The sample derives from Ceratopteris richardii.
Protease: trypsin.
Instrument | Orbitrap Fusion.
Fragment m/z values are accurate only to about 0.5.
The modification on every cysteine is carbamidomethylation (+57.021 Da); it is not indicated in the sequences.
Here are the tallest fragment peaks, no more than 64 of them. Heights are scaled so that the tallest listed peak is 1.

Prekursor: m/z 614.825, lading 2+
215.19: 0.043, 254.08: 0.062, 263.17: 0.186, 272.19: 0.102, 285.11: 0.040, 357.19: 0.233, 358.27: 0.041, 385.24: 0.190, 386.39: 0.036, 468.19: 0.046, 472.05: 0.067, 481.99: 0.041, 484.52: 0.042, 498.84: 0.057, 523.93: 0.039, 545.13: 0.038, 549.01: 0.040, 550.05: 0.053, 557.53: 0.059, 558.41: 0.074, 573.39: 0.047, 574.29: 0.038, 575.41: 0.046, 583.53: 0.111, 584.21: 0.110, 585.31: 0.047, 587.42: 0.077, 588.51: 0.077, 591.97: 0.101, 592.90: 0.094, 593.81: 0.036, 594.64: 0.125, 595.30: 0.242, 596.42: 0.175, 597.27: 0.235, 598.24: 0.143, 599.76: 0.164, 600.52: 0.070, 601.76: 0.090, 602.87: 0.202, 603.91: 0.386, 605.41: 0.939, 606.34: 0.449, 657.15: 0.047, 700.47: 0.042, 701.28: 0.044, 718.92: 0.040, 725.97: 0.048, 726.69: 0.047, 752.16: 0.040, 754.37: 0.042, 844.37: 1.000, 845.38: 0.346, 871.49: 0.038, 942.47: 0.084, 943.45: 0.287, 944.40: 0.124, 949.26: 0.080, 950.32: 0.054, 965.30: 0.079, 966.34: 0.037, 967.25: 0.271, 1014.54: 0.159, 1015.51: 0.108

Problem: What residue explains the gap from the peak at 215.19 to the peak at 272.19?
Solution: Delta = 57.00; match: glycine (G) (residue mass 57.02).

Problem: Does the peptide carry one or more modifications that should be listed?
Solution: Negative.

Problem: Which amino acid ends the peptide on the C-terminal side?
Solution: Residue: lysine (K).

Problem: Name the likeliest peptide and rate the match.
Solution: ITGLPVVDDDGK, 98%

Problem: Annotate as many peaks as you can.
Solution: 844.37 = y8; 1014.54 = y10; 558.41 = y11^2; 215.19 = b2; 272.19 = b3; 385.24 = b4; 254.08 = b3-H2O; 357.19 = a4; 605.41 = precursor-H2O^2; 386.39 = b4 iso1; 845.38 = y8 iso1; 1015.51 = y10 iso1

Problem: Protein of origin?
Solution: CBS domain-containing protein (KP509_18G061000, A0A8T2SS17), residues 126 to 137; it is shared, with other genes numbering 1.

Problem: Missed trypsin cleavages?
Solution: Zero.

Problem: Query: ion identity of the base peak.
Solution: The signal at m/z 844.37 corresponds to y8, namely the last 8 residues (PVVDDDGK), charge 1+.

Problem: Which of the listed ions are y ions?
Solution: y8, y10 and y11.